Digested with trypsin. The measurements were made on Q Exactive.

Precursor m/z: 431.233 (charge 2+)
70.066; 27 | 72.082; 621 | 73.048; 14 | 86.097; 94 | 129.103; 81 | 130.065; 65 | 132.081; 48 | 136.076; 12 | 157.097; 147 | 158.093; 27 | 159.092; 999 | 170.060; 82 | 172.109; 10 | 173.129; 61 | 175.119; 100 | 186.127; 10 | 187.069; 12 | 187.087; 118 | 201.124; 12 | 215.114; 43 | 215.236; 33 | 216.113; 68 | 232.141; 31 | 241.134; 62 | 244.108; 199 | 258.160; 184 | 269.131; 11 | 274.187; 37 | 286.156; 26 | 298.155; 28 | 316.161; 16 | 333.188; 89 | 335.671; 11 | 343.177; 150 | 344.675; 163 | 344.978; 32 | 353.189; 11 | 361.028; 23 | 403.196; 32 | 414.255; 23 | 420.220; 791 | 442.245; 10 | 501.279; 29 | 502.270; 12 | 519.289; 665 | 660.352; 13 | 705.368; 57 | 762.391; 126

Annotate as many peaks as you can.
175.119,y1 +R
232.141,y2 +G
333.188,y3 +T
420.220,y4 +S
519.289,y5 +V
705.368,y6 +W
353.189,y6++
762.391,y7 +G
157.097,b2 +VG
343.177,b3 +W
442.245,b4 +V
158.093,y1-NH3
215.114,y2-NH3
316.161,y3-NH3
403.196,y4-NH3
501.279,y5-H2O
344.675,y6-NH3++
129.103,a2
216.113,int GW-CO
244.108,int GW
258.160,int WV-CO
286.156,int WV
72.082,imm. V
159.092,imm. W

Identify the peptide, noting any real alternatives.
#1 VGWVSTGR	almost certain, 99%

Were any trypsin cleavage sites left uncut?
Missed cleavages: none.

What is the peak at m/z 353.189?
m/z 353.189 = y6++; the last 6 residues (WVSTGR), charge 2+.

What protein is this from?
Branched-chain amino acid ABC transporter, amino acid-binding protein (FRAAL3527, Q0RJZ0), residues 84 to 91.

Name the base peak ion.
At m/z 159.092 the ion is imm. W, which denotes the immonium ion of tryptophan.